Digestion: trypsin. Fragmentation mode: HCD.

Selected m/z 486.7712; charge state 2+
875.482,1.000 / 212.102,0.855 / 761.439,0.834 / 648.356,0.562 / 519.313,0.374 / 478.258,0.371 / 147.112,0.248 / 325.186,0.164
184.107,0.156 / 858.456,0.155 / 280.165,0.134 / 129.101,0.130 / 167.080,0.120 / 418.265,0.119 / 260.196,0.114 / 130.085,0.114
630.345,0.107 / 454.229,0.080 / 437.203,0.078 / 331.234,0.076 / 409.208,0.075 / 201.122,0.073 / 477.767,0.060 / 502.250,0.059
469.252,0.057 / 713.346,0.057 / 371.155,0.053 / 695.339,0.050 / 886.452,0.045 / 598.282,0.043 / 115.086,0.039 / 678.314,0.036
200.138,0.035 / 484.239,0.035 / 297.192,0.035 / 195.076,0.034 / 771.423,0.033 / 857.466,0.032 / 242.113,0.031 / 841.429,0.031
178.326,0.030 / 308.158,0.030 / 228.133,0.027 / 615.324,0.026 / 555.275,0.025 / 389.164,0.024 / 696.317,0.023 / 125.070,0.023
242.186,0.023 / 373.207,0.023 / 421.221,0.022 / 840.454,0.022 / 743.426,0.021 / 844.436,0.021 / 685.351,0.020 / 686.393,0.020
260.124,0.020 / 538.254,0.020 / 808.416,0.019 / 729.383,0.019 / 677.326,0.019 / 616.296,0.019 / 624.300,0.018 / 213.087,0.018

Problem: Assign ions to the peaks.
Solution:
147.112 y1
260.196 y2
331.234 y3
418.265 y4
519.313 y5
648.356 y6
761.439 y7
875.482 y8
212.102 b2
325.186 b3
454.229 b4
555.275 b5
713.346 b7
129.101 y1-18
130.085 y1-17
242.186 y2-18
201.122 y4-17^2+
630.345 y6-18
743.426 y7-18
857.466 y8-18
858.456 y8-17
195.076 b2-17
308.158 b3-17
437.203 b4-17
538.254 b5-17
624.300 b6-18
695.339 b7-18
696.317 b7-17
808.416 b8-18
184.107 a2
297.192 a3
685.351 a7
477.767 precursor-18^2+
478.258 precursor-17^2+
200.138 int. NI-28
228.133 int. NI
242.113 int. TSA-18
260.124 int. TSA
373.207 int. TSAL
389.164 int. ETSA

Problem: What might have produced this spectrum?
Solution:
- PNIETSALK, probability 99%

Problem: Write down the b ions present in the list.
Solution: b2, b3, b4, b5 and b7.

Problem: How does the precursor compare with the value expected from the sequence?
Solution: A theoretical m/z of 486.7717 puts the error at -0.9 ppm.

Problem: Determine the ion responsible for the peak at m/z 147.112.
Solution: The ion observed at m/z 147.112 is y1. It represents the last residue (K), charge 1+.

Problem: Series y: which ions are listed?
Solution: y1, y2, y3, y4, y5, y6, y7 and y8.